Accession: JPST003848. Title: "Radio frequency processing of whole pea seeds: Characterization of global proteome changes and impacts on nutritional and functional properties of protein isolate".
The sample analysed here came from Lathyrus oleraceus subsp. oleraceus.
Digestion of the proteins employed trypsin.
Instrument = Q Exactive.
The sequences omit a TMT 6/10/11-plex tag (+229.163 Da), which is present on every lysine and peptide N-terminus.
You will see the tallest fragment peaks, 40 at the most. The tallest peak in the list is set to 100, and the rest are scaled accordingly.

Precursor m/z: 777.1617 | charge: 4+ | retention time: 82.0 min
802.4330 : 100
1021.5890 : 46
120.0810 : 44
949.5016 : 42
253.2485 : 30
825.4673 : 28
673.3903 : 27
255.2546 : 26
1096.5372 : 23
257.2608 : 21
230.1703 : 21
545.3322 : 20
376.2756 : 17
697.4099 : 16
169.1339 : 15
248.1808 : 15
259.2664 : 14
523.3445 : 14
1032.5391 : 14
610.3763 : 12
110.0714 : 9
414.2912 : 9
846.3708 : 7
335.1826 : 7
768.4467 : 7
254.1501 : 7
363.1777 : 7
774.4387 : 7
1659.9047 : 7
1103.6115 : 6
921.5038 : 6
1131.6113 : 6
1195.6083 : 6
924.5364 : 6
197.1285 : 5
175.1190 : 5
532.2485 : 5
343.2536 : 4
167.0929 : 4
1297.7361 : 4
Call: PAGHPVAITASSNLNLLGFGINAENNER
Confidence: toss-up
Peak annotations: immonium F (120.0810), intact tag (230.1703), immonium H (110.0714), y7 (846.3708), b15 (1659.9047), y1 (175.1190), y4 (532.2485)